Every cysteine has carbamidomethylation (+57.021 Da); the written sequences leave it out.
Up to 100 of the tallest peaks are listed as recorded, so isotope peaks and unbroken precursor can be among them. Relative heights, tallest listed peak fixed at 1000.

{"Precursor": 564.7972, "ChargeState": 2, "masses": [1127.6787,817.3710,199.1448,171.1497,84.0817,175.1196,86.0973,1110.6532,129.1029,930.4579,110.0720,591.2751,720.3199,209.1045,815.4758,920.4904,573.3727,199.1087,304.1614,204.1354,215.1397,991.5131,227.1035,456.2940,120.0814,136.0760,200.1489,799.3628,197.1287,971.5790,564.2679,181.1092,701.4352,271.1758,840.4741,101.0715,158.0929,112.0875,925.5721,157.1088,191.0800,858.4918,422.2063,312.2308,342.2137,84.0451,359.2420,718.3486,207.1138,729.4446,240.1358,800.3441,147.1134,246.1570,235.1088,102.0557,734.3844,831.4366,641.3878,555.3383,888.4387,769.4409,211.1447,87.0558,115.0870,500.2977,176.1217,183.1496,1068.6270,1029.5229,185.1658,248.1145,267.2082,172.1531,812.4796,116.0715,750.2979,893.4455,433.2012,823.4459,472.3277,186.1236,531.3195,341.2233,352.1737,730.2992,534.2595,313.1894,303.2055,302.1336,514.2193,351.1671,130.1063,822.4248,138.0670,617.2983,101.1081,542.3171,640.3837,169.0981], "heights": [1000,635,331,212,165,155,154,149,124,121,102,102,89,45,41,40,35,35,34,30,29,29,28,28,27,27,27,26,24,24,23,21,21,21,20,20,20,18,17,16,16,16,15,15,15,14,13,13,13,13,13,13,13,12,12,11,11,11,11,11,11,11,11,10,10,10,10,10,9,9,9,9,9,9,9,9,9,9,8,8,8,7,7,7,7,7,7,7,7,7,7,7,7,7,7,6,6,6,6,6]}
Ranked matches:
* VVLPEGTEER | 0.99
Modifications: none | Calculated mass: 1127.5823 Da | Mass error: -2.1 ppm | Protein: Phosphate acetyltransferase (pta, A0ABY3YY03) | Position in protein: 382-391 | Taxon: Streptomyces rimosus | Neutral mass: 1127.580 Da | Order not shown by the fragments: G6-T7
Fragment assignments: 175.1196 (y1); 304.1614 (y2); 433.2012 (y3); 591.2751 (y5); 720.3199 (y6); 817.3710 (y7); 930.4579 (y8); 1029.5229 (y9); 199.1448 (b2); 312.2308 (b3); 157.1088 (y1-H2O); 158.0929 (y1-NH3); 799.3628 (y7-H2O); 800.3441 (y7-NH3); 171.1497 (a2); 183.1496 (internal-LP-CO); 199.1087 (internal-PE-CO); 211.1447 (internal-LP); 227.1035 (internal-PE); 514.2193 (internal-PEGTE); 84.0451 (immonium E-H2O); 86.0973 (immonium L/I); 102.0557 (immonium E); 112.0875 (immonium R-NH3); 172.1531 (a2 13C); 176.1217 (y1 13C); 200.1489 (b2 13C)

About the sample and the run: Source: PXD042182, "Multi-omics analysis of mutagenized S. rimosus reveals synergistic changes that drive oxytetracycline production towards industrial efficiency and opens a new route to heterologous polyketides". Sample source (organism): Streptomyces rimosus subsp. rimosus. Conditions of this sample: material: cells. Protease for the digest: trypsin. The measurements were made on Q Exactive HF. Note that fragments of known charge are reported as if singly charged.